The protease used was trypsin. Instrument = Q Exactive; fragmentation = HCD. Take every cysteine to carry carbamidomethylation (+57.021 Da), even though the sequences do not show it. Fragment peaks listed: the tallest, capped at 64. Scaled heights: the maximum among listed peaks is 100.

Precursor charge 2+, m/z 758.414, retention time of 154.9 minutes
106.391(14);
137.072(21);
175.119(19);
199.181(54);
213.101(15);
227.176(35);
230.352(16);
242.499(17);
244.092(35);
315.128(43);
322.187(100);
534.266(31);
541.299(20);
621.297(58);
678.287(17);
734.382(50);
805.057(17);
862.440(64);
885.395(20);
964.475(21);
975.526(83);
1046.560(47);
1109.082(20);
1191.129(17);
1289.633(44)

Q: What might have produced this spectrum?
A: LLDQALQISPDFR
Chance of being right: 99%

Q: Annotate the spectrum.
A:
ion	m/z
y1	175.119
y2	322.187
y4	534.266
y5	621.297
y6	734.382
y7	862.440
y8	975.526
y9	1046.560
b2	227.176
b5	541.299
a2	199.181
internal DQ	244.092
internal DQA	315.128

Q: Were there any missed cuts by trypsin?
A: Missed cleavages: none.

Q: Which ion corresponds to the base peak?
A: At m/z 322.187 the ion is y2, which denotes the last 2 residues (FR), charge 1+.

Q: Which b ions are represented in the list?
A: b2 and b5.